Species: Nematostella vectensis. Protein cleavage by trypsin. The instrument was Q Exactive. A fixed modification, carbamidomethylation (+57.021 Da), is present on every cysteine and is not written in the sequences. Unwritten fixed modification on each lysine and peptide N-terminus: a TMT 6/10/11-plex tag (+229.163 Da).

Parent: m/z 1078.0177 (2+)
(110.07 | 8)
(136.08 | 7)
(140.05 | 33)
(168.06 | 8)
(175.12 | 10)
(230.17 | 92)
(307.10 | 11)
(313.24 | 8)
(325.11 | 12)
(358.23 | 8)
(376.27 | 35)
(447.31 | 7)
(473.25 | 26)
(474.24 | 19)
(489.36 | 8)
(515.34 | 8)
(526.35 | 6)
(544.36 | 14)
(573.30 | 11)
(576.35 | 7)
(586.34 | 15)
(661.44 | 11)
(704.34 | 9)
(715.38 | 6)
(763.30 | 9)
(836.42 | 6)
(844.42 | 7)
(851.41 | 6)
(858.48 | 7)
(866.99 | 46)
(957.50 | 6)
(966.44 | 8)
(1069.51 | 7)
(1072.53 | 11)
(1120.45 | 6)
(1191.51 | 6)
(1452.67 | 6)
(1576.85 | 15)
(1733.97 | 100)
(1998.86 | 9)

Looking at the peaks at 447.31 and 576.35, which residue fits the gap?
A gap of 129.04 fits glutamate (E), residue mass 129.04.

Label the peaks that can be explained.
376.27  y1
447.31  y2
576.35  y3
474.24  b2
573.30  b3
704.34  b4
851.41  b5
966.44  b6
1069.51  precursor-NH3 2+
136.08  Y immonium
230.17  whole tag

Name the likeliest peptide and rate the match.
EDVMFDTEYGYEAK [0.99]

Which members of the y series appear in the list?
y1, y2 and y3.

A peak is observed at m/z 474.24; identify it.
The identity of the m/z 474.24 peak is b2: the first 2 residues (ED), charge 1+.

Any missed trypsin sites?
None.

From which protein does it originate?
Methyltransferase type 11 domain-containing protein (NEMVEDRAFT_v1g245969, A7SL24), residues 195 to 208.